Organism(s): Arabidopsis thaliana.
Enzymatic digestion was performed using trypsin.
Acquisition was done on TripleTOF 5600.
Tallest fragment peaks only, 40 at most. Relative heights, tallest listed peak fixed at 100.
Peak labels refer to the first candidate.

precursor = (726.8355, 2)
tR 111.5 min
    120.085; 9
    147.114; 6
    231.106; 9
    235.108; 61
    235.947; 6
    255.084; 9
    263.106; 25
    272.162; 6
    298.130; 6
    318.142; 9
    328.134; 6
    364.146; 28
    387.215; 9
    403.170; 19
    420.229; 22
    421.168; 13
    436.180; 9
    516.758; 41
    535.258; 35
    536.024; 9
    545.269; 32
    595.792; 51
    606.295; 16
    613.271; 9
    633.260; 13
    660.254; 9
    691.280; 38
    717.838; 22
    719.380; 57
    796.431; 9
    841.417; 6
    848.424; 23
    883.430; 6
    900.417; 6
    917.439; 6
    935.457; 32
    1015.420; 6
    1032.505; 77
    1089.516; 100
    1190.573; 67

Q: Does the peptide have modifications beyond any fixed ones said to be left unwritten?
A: Yes, carbamidomethylation on C11.

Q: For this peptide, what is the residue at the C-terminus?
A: K, that is, lysine.

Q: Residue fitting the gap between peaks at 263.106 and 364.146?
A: Gap: 101.040 | Match: threonine (T) | Residue mass: 101.048

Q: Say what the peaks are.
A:
- y1, 147.114
- a2, 235.108
- b2, 263.106
- b3, 364.146
- b4-H2O, 403.170
- y3, 420.229
- b4, 421.168
- y9 2+, 516.758
- y4, 535.258
- y10 2+, 545.269
- y11 2+, 595.792
- y5, 606.295
- prec-H2O 2+, 717.838
- y6, 719.380
- y7, 848.424
- b9-H2O, 900.417
- y8-H2O, 917.439
- y8, 935.457
- y9, 1032.505
- y10, 1089.516
- y11, 1190.573

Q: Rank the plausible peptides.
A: DFTGPSELADC[Carbamidomethyl]LK
Match probability: 99%

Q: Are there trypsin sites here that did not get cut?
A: No site was missed.

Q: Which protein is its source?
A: Malate dehydrogenase, chloroplastic (At3g47520, Q9SN86), residues 137 to 149; number of other genes with the same peptide: 1.

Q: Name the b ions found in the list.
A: b2, b3 and b4.

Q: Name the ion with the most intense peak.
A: Identity of m/z 1089.516: y10 - the last 10 residues (GPSELADCLK), charge 1+.